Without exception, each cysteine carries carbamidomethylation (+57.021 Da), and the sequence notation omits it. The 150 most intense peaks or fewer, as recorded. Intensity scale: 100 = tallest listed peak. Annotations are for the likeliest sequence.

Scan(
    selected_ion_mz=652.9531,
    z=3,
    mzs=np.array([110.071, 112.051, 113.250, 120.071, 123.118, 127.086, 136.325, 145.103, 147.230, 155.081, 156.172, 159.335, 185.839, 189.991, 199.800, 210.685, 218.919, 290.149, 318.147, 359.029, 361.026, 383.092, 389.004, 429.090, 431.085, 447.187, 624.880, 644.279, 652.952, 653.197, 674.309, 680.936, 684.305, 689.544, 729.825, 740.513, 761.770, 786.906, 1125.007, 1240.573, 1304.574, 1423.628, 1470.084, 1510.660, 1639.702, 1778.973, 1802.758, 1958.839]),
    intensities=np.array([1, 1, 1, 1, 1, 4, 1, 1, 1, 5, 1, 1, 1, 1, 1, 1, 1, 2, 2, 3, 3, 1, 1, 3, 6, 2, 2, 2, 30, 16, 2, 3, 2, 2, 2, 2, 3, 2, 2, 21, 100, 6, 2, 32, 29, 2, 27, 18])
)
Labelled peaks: 684.305 = y5; 1423.628 = y14; 1510.660 = y15 +S; 1639.702 = y16 +E; 1802.758 = y17 +Y; 155.081 = b2 +GP; 318.147 = b3 +Y; 447.187 = b4 +E; 127.086 = a2; 652.952 = parent(3+); 110.071 = imm(H)
Possible sequences: {"GPYESGSGHSSGLGHQES(+27.99)R": "35%"}

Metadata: Sample organism: Mus musculus. Sample conditions: material: CD4+ effector T cells; extract: Strep-Tactin affinity purification of PD-1 complexes. Protein digestion was performed with trypsin. Acquisition was done on Orbitrap Fusion Lumos. Fragment m/z values are singly charged equivalents where a charge could be assigned, and as recorded otherwise.